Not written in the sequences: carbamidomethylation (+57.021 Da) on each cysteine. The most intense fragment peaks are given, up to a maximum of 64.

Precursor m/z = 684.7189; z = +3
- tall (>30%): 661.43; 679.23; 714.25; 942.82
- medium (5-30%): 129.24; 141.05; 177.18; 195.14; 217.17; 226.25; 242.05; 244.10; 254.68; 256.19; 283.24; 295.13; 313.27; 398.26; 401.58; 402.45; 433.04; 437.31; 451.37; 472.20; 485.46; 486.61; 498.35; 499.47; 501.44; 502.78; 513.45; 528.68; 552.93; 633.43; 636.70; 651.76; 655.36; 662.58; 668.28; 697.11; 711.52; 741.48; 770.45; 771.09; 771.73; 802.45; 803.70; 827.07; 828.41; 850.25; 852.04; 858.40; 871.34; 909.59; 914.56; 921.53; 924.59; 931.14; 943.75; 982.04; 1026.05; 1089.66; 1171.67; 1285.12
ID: APGSSLLAALAAVKEGDGVLGR
P(correct): 0.99
Lower-ranked matches: nothing close
Calculated mass: 2051.1375 Da
Precursor mass error: -1.3 ppm
Explained intensity: 40%
Bond coverage: 10 of 21
Residues whose order the peaks leave open: A8-L10, A11-K14, E15-D17, G18-R22
Annotation:
a2 141.05
b3 226.25
b4-18 295.13
b4 313.27
a6 485.46
y5 501.44
b6 513.45
b13-18^2 552.93
y7-18 or y21-18^3 655.36
y21^3 661.43
y15^2 714.25
y16^2 770.45
y8 802.45
y17^2 827.07
y20^2 942.82
y12 1171.67

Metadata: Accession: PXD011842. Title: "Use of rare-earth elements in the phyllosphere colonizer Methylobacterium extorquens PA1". In terms of species, the sample is from Methylorubrum extorquens PA1. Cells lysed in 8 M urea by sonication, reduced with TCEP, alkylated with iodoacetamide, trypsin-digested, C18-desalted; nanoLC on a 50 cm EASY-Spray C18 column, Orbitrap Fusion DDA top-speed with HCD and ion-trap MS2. Sample details: strain: PA1; material: bacterial cells. Protease: trypsin. Instrument and fragmentation method: Orbitrap Fusion, HCD. MS2 resolution: low (0.5 m/z tolerance).